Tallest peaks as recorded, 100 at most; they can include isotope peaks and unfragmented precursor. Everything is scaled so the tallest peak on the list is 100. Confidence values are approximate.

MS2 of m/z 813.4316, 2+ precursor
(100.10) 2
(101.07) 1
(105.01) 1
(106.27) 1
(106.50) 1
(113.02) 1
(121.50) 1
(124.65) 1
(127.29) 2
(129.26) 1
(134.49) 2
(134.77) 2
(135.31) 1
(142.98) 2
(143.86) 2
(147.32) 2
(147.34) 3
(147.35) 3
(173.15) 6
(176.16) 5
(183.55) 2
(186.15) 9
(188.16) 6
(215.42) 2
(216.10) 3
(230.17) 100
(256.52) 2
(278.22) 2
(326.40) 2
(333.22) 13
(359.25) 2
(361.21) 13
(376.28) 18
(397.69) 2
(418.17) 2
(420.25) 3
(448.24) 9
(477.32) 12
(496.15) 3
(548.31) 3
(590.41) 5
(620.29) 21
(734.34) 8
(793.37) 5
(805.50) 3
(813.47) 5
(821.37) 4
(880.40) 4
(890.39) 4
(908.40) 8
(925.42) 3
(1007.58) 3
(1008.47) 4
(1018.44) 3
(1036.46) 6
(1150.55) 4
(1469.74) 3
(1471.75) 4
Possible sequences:
1) [TMT6plex]-MSGDNSSQLTK[TMT6plex] | 99%
Precursor mass error: -0.6 ppm | Cleavages seen: 9 of 10
Labelled peaks:
  101.07 imm. Q
  230.17 cleaved tag
  333.22 a1+
  359.25 y1-NH3+
  361.21 b1+
  376.28 y1+
  420.25 a2+
  448.24 b2+
  477.32 y2+
  590.41 y3+
  620.29 b4+
  734.34 b5+
  793.37 a6+
  805.50 y5+
  821.37 b6+
  880.40 a7+
  890.39 b7-H2O+
  908.40 b7+
  1008.47 a8+
  1018.44 b8-H2O+
  1036.46 b8+

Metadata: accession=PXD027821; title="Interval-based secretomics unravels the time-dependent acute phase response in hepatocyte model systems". The sample originates from Homo sapiens. Sample details: material: secretome (cell culture supernatant). The digestion used trypsin. Source instrument: Q Exactive.